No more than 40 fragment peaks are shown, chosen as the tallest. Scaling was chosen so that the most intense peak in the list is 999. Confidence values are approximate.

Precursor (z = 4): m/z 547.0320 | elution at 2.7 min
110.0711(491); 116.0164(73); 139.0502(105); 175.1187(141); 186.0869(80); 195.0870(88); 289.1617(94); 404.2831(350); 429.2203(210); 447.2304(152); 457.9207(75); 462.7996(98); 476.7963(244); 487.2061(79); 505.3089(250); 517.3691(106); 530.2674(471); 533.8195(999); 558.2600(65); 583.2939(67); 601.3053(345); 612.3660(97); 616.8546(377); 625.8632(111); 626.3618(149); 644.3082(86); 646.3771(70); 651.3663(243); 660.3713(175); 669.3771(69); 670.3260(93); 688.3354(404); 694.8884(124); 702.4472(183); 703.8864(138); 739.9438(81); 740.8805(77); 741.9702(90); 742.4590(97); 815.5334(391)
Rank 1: (+304.21)-VLGQLHGGPSSC(+57.02)SAT(-18.01)GTNR [tentative] or (+304.21)-VLGQLHGGPSSC(+57.02)SATGT(-18.01)NR [speculative]
The doubt is over which residue is modified.
Measured neutral mass: 2184.099 Da
Fragment annotation (best match): 175.12 (y1), 289.16 (y2), 447.23 (y4), 530.27 (y5), 601.31 (y6), 688.34 (y7), 404.28 (b1), 517.37 (b2), 702.45 (b4), 815.53 (b5), 476.80 (b6^2+), 505.31 (b7^2+), 533.82 (b8^2+), 625.86 (b10^2+), 669.38 (b11^2+), 429.22 (y4-H2O), 583.29 (y6-H2O), 670.33 (y7-H2O), 616.85 (b10-H2O^2+), 660.37 (b11-H2O^2+), 740.88 (b12-NH3^2+), 186.09 (GQ internal), 195.09 (HG internal), 110.07 (H immonium), 626.36 (b10^2+ isotope)

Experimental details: The analysed material came from Homo sapiens. The protease used was trypsin. The measurements used Orbitrap Astral as the mass spectrometer and HCD for fragmentation.